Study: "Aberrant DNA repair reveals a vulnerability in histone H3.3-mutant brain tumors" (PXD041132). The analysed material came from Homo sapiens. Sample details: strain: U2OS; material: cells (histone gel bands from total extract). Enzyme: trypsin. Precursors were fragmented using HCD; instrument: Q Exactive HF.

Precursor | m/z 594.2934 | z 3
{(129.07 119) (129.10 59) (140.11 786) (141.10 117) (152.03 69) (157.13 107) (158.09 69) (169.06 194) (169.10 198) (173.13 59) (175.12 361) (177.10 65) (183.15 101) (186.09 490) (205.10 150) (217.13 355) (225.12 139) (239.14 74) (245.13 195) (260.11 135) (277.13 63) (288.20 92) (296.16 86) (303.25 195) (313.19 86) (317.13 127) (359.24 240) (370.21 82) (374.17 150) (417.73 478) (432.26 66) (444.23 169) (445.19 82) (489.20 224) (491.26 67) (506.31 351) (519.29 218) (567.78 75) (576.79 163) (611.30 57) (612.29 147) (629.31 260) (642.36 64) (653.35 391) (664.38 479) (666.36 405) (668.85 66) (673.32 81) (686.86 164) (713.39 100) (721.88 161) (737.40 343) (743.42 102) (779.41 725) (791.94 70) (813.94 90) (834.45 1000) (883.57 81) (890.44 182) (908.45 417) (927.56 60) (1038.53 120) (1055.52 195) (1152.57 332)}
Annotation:
m/z 175.12: y1 +R
m/z 288.20: y2 +L
m/z 359.24: y3 +A
m/z 506.31: y4 +F
m/z 664.38: y6 +AS
m/z 779.41: y7 +D
m/z 908.45: y8 +E
m/z 1055.52: y9 +F
m/z 1152.57: y10 +P
m/z 576.79: y10^2+
m/z 668.85: y11^2+ +K[Propionyl]
m/z 186.09: b2 +GQ
m/z 317.13: b3 +M
m/z 445.19: b4 +Q
m/z 629.31: b5 +K[Propionyl]
m/z 890.44: y8-18
m/z 567.78: y10-18^2+
m/z 169.06: b2-17
m/z 611.30: b5-18
m/z 612.29: b5-17
m/z 158.09: a2
m/z 374.17: int(PFE)
m/z 444.23: int(MQK[Propionyl])
m/z 489.20: int(PFED)
Proposed peptide: GQMQK[Propionyl]PFEDASFALR - probable, 90%
PTMs: propionylation on K5
Formula: C79H121N21O24S
Theoretical neutral mass: 1779.8614 Da
Error: -1.7 ppm
Explained intensity: 44%
Residues whose order the peaks leave open: G1-Q2, A10-S11